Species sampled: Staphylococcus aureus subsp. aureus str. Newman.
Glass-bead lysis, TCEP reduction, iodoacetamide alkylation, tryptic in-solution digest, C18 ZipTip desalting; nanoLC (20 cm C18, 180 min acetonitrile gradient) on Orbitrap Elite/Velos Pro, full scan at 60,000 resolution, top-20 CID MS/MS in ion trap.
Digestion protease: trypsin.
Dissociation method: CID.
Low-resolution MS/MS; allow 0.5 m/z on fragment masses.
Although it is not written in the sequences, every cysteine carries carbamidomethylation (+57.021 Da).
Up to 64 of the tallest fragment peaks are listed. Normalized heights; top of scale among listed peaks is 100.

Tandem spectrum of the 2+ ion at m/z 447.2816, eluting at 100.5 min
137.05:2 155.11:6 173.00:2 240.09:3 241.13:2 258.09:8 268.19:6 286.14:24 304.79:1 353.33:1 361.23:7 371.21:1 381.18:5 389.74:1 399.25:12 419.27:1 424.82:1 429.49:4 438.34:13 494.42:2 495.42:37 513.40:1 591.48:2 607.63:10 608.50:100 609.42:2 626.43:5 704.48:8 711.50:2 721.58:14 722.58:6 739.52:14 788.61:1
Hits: {"DGLINLIK[Label:13C(6)15N(2)]": "50%", "DGLINIIK[Label:13C(6)15N(2)]": "50%"}
Precursor neutral mass: 892.549 Da
Marked peaks for the first candidate: [(495.42, "y4"), (608.50, "y5"), (721.58, "y6"), (361.23, "y6^2+"), (173.00, "b2"), (286.14, "b3"), (399.25, "b4"), (626.43, "b6"), (739.52, "b7"), (137.05, "y1-H2O"), (704.48, "y6-NH3"), (258.09, "a3"), (438.34, "p-H2O^2+")]